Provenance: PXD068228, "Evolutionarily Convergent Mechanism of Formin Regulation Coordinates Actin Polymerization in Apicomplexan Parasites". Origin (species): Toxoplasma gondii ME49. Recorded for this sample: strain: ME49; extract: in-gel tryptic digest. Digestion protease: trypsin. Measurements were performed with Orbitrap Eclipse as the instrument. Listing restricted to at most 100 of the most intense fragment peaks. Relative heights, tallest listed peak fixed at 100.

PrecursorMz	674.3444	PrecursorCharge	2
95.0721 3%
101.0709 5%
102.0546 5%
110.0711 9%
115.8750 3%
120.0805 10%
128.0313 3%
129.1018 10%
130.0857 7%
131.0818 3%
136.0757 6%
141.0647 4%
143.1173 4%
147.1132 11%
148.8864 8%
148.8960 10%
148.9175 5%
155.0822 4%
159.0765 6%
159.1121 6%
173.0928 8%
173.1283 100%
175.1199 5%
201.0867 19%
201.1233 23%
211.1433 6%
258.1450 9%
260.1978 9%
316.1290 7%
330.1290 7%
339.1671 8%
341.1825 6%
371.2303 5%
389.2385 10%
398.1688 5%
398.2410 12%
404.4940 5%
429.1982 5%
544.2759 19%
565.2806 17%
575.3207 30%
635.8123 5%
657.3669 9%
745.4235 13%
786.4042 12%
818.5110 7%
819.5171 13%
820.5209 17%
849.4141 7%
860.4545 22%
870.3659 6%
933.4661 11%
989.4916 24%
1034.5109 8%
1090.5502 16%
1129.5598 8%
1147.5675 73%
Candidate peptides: {"SLGTEDAVWEIK": "99%"}
Error: +1.8 ppm
Share of listed intensity explained: 62%
Bond coverage: 9 of 11
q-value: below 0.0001
Source protein: Variable surface lipoprotein (TGME49_306350, S8EVK4)
Precursor neutral mass: 1346.674 Da
Residues whose order the peaks leave open: S1-L2, A7-V8
Matched peaks:
immonium E 102.0546
y1-H2O 129.1018
y1-NH3 130.0857
internal GT-CO 131.0818
internal GT-H2O 141.0647
y1 147.1132
internal GT 159.0765
a2 173.1283
b2 201.1233
b3 258.1450
y2 260.1978
internal WE 316.1290
b4-H2O 341.1825
y3-H2O 371.2303
y3 389.2385
y10-H2O++ 565.2806
y4 575.3207
y5-NH3 657.3669
y6 745.4235
y7 860.4545
y8 989.4916
y9 1090.5502
y10-H2O 1129.5598
y10 1147.5675
Looks chimeric with: AEEVVPPLLPPGK, charge 2, m/z 673.39; its peaks: b2 201.0867, b3 330.1290, y4 398.2410, b4 429.1982, y8 818.5110